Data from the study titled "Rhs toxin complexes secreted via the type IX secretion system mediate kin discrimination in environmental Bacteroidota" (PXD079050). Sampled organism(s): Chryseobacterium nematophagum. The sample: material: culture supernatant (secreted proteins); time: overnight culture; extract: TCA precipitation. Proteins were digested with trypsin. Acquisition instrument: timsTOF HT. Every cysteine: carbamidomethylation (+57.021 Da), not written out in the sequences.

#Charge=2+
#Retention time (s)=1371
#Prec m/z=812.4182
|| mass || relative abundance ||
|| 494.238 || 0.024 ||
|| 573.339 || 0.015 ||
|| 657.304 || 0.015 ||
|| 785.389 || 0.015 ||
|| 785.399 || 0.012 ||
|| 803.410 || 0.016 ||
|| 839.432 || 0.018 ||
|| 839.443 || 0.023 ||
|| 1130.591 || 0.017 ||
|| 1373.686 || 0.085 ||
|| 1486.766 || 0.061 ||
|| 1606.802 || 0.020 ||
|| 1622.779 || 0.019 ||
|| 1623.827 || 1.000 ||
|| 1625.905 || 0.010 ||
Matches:
- HLGADYKHELVGER (prob. 0.90)
Explained intensity: 94%
Bond coverage: 6 of 13
Taxon: Chryseobacterium nematophagum
Residues whose order the peaks leave open: G3-D5, H8-E9, L10-R14
Marked peaks: 494.238 [b5]; 573.339 [y5]; 657.304 [b6]; 785.389 [b7]; 803.410 [precursor-H2O++]; 839.432 [y7]; 1130.591 [y9]; 1373.686 [y12]; 1486.766 [y13]; 1623.827 [precursor]